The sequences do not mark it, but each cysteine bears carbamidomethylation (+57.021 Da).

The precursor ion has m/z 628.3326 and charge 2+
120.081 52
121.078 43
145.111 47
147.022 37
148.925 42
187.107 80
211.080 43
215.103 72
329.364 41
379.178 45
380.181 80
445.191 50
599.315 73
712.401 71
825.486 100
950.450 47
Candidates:
* VDSELIFAYAK, 90%
Precursor error: +0.8 ppm; Matched intensity: 54%; Bonds covered: 4 of 10
Peak identities:
599.315: y5
712.401: y6 +I
825.486: y7 +L
215.103: b2 +VD
187.107: a2
445.191: internal DSEL
120.081: imm(F)

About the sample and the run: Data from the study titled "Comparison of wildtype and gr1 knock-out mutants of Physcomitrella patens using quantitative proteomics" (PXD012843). Taxonomy: Physcomitrium patens. Experimental condition: material: protonema; treatment: high light; time: 1 h; mixed genotypes: wild type background (plastid roGFP2 sensor line) and gr1 knockout. The proteins had been digested by trypsin. Fragmentation by HCD; spectra measured on Q Exactive.